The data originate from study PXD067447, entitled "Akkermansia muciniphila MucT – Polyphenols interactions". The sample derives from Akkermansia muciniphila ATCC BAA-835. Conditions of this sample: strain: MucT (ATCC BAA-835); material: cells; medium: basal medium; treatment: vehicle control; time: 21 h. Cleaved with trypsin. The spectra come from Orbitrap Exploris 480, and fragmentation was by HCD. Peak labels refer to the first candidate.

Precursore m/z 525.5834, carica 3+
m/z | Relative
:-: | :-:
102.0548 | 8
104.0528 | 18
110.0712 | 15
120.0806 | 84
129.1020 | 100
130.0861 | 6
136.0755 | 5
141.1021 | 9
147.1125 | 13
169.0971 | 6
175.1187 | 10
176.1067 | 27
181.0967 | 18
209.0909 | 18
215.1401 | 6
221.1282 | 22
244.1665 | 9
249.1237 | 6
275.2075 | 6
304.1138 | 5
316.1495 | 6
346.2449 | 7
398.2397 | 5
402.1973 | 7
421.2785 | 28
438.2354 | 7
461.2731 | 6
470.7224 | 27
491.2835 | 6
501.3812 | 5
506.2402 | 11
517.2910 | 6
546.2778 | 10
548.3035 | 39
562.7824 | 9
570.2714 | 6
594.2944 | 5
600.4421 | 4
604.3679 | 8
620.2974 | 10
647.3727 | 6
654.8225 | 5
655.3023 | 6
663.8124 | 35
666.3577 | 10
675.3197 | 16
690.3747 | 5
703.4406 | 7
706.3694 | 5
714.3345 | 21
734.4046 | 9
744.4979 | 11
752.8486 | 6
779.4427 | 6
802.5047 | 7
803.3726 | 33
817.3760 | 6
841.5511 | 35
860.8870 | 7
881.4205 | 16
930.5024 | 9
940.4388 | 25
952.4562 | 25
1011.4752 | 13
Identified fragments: y1 = 175.1187; y4 = 546.2778; y5 = 675.3197; y6 = 803.3726; y6 2+ = 402.1973; y7 = 940.4388; y7 2+ = 470.7224; y8 = 1011.4752; y8 2+ = 506.2402; y9 2+ = 562.7824; y10 2+ = 620.2974; y11 2+ = 663.8124; y12 2+ = 714.3345; b2 = 249.1237; y11-NH3 2+ = 655.3023; a2 = 221.1282; int. TSD = 304.1138; int. SDL = 316.1495; immonium E = 102.0548; immonium H = 110.0712; immonium F = 120.0806
Possible sequences:
- FTSDLAHQEWNAR, 0.99
Modifications: none | Chemical formula: C69H99N21O22 | Calculated monoisotopic mass: 1573.7274 Da | Precursor mass error: +0.6 ppm | Explained intensity: 41% | Backbone bonds with an ion: 10 of 12 | Species: Akkermansia muciniphila | Residues whose order the peaks leave open: W10-A12